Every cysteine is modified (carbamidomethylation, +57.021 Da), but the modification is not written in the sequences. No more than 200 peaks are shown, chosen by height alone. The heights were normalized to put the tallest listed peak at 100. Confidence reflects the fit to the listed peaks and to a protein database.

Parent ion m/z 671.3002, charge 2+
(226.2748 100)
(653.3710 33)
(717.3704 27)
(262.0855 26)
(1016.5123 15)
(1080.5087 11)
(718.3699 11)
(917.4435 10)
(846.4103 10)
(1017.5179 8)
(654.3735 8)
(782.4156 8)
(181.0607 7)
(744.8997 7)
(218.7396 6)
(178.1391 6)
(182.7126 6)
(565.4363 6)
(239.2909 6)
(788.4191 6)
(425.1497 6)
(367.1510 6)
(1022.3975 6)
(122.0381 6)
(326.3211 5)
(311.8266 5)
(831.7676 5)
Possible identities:
  NM[Oxidation]YAEPLGAGM[Oxidation]R	0.90
Elemental formula: C55H88N16O19S2
Mass error: +0.4 ppm
Intensity explained: 48%
Bond coverage: 4 of 11
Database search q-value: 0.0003
Measured neutral mass: 1340.586 Da
Order not fixed by the main ion series: N1-M2, P6-R12
Interpreted peaks:
262.0855: b2
425.1497: b3
653.3710: y7-CH4SO
654.3735: y7-CH4SO isotope
717.3704: y7
718.3699: y7 isotope
782.4156: y8-CH4SO
846.4103: y8
917.4435: y9
1016.5123: y10-CH4SO
1017.5179: y10-CH4SO isotope
1080.5087: y10

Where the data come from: Organisms in this study: Synechocystis sp. PCC 6803 and Chlamydomonas reinhardtii. Sample details: extract: co-immunoprecipitation eluate, in-gel trypsin digest. Peptides were generated by digestion with trypsin. Fragmentation was done with HCD.